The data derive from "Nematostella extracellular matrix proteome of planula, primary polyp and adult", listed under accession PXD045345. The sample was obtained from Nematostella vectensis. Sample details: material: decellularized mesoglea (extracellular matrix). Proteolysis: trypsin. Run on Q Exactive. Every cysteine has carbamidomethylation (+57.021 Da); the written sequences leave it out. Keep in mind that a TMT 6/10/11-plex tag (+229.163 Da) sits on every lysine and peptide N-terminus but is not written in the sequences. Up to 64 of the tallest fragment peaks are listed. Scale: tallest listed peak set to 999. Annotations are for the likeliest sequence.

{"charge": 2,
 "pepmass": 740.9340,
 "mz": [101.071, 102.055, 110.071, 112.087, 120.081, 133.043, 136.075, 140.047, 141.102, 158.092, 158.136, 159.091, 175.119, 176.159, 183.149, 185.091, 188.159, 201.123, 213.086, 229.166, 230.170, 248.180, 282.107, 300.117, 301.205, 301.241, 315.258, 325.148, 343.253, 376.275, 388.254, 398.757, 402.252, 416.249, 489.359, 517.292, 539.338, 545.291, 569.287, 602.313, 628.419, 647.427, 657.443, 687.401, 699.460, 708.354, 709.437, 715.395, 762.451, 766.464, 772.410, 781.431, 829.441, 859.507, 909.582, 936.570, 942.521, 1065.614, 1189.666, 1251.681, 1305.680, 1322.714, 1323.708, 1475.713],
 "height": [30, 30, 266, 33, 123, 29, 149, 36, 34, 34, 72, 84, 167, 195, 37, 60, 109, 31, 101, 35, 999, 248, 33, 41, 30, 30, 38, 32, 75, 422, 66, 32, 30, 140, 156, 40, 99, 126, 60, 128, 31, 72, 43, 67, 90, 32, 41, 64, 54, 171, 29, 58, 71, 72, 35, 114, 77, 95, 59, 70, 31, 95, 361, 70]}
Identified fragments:
| m/z | ion |
|---|---|
| 102.055 | Imm-E |
| 136.075 | Imm-Y |
| 159.091 | Imm-W |
| 230.170 | whole tag |
| 376.275 | y_1 |
| 388.254 | a_1 |
| 416.249 | b_1 |
| 517.292 | a_2 |
| 539.338 | y_2 |
| 545.291 | b_2 |
| 602.313 | b_3 |
| 687.401 | a_4 |
| 709.437 | y_4 |
| 715.395 | b_4 |
| 766.464 | y_5 |
| 772.410 | b_5 |
| 829.441 | b_6 |
| 936.570 | y_7 |
| 942.521 | b_7 |
| 1065.614 | y_8 |
Best match: WEGIGGLYK, 99%
PTMs: only the fixed ones
Chemical formula: C65[13C]8H111N13[15N]2O17
Calculated mass: 1479.8491 Da
Precursor mass error: +2.9 ppm
Bonds covered: 8 of 8
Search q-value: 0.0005
Source protein: Mitochondrial carrier protein (NEMVEDRAFT_v1g210708, A7SDS4)
Position in protein: 74-82
Precursor neutral mass: 1479.853 Da